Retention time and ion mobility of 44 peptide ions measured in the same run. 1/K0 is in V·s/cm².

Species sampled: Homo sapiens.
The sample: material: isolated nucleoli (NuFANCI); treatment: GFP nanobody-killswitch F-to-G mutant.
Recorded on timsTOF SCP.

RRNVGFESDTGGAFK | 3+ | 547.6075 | 19.1 min | 0.803
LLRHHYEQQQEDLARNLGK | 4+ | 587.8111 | 19.3 min | 0.853
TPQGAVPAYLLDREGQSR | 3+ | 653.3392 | 33.0 min | 0.934
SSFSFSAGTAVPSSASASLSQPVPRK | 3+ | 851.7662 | 37.5 min | 1.112
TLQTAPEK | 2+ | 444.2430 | 11.9 min | 0.760
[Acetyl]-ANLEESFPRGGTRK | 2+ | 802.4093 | 25.8 min | 1.058
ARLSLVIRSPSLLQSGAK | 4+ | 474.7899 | 37.7 min | 0.794
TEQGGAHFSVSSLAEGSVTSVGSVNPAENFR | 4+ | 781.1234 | 44.4 min | 0.970
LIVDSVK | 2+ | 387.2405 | 22.6 min | 0.747
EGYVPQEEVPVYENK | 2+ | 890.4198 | 31.3 min | 1.076
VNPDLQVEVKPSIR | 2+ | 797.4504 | 30.8 min | 1.078
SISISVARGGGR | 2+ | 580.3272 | 20.2 min | 0.915
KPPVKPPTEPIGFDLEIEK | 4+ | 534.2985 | 39.2 min | 0.846
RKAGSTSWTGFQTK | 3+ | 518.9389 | 18.4 min | 0.786
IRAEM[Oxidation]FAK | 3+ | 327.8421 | 15.1 min | 0.680
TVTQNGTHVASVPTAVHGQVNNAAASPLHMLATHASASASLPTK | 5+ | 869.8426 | 39.4 min | 1.086
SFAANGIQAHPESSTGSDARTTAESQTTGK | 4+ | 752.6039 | 19.4 min | 0.986
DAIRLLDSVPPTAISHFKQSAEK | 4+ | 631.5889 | 42.6 min | 0.898
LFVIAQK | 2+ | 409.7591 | 29.8 min | 0.749
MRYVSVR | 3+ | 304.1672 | 15.8 min | 0.665
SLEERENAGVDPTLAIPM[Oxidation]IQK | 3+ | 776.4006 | 39.2 min | 0.903
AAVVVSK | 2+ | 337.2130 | 12.4 min | 0.675
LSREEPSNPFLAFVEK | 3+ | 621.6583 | 47.9 min | 0.813
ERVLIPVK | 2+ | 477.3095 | 24.3 min | 0.815
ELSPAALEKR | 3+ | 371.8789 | 21.5 min | 0.721
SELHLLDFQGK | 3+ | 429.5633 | 38.0 min | 0.701
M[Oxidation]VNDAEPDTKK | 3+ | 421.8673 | 10.9 min | 0.720
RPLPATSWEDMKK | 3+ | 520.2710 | 23.7 min | 0.830
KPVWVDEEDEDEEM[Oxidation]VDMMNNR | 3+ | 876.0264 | 41.3 min | 0.957
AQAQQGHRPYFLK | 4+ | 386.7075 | 17.6 min | 0.708
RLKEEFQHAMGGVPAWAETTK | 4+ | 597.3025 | 34.0 min | 0.829
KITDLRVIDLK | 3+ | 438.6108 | 33.7 min | 0.770
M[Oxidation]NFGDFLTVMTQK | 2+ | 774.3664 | 51.0 min | 1.034
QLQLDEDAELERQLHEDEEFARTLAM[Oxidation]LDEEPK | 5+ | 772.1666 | 55.6 min | 0.990
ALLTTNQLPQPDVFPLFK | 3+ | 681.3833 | 59.4 min | 0.899
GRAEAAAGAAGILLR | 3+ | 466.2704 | 31.9 min | 0.820
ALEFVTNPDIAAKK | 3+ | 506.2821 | 33.1 min | 0.828
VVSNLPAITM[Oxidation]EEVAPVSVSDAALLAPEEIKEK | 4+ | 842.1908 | 52.2 min | 1.083
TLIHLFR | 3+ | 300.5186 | 34.9 min | 0.654
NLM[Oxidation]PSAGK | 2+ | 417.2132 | 11.6 min | 0.744
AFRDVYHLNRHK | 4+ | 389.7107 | 14.9 min | 0.715
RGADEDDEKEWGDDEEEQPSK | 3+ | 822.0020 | 15.1 min | 0.926
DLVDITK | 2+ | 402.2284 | 27.7 min | 0.747
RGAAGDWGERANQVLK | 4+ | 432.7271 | 24.3 min | 0.734